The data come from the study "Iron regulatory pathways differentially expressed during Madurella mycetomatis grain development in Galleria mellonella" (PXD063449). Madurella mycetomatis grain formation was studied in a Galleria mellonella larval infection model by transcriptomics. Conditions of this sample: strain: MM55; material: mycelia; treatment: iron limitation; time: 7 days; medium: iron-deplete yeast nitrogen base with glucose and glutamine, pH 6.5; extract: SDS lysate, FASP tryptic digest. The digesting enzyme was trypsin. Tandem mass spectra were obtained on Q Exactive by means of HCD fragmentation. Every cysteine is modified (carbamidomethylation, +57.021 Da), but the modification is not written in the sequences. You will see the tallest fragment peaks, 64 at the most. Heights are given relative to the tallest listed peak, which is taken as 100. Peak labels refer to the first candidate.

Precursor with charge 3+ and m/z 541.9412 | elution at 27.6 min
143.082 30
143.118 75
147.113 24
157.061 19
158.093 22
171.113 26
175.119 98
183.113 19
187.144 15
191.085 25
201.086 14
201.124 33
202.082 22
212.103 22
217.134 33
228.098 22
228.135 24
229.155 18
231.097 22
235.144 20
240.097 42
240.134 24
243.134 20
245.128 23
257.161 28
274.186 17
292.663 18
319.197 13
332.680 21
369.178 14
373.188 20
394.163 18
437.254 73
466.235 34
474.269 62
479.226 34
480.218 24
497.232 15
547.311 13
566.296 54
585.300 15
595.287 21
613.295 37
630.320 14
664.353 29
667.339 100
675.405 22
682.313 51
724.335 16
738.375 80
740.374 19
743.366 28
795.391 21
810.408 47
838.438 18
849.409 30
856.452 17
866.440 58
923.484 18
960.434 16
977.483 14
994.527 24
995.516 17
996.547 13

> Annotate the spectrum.
m/z 158.09: y1-NH3
m/z 175.12: y1
m/z 240.10: b2-H2O
m/z 257.16: y2-NH3
m/z 274.19: y2
m/z 369.18: b3-NH3
m/z 373.19: internal PFQ
m/z 394.16: internal TEY
m/z 437.25: y3
m/z 466.24: b4-NH3
m/z 566.30: y4
m/z 613.30: b5-NH3
m/z 630.32: b5
m/z 667.34: y5
m/z 738.38: y6
m/z 740.37: b6-H2O
m/z 849.41: y7-NH3
m/z 866.44: y7
m/z 977.48: y8-NH3

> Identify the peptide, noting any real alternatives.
{"QEKPFQQATEYVR": "high, 99%"}

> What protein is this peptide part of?
alcohol dehydrogenase (MMYC01_200737, A0A175WGF1), residues 254 to 266.

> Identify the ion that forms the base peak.
The peak at m/z 667.339 is y5: the last 5 residues (TEYVR), charge 1+.